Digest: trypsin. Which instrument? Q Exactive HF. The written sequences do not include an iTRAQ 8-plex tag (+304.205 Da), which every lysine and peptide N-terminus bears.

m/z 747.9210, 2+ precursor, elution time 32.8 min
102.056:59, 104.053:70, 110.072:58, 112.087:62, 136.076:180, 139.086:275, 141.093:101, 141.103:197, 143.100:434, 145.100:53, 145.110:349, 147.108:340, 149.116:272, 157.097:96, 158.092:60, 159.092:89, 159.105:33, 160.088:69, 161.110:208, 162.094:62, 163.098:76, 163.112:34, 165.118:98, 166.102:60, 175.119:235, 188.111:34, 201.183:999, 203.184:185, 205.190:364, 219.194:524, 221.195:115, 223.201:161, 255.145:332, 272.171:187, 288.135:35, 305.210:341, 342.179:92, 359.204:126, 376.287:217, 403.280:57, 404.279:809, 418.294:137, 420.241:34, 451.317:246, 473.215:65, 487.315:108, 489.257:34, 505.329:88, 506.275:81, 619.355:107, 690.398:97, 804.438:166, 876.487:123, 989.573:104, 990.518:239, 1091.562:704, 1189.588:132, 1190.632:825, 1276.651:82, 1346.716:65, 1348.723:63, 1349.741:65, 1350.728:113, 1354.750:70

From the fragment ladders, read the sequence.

Neutral mass 1493.827 Da (precursor m/z 747.9210, 2+).

y series | from C-terminus | start H2O + H+ (19.018):
y1 175.119: +156.101 = R
y2 272.171: +97.052 = P
y3 359.204: +87.033 = S
y4 506.275: +147.071 = F
y5 619.355: +113.080 = L/I
y6 690.398: +71.043 = A
y7 804.438: +114.040 = N
y8 990.518: +186.080 = W
y9 1091.562: +101.044 = T
Subtract the last y ion from the whole peptide (MH+): 403.27 = V with the terminal +304.21

b series from the N-terminal end, starting value H+ (1.007):
b1 404.279: +403.272 = V with the terminal +304.21
b2 505.329: +101.050 = T
b ion 876.487: +371.158 = a gap that this step does not resolve
b ion 989.573: +113.086 = L/I

So the match is VTWNALFSPR, and its mass works out to 1493.830 Da. Caveat: nothing in these steps tells L from I.

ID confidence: 0.99
Peak annotations: 112.087 (imm R-NH3); 158.092 (y1-NH3+); 159.092 (imm W); 175.119 (y1+); 255.145 (y2-NH3+); 272.171 (y2+); 305.210 (whole tag); 342.179 (y3-NH3+); 359.204 (y3+); 376.287 (a1+); 404.279 (b1+); 473.215 (int TWNA); 487.315 (b2-H2O+); 505.329 (b2+); 506.275 (y4+); 619.355 (y5+); 690.398 (y6+); 804.438 (y7+); 876.487 (b5+); 989.573 (b6+); 990.518 (y8+); 1091.562 (y9+)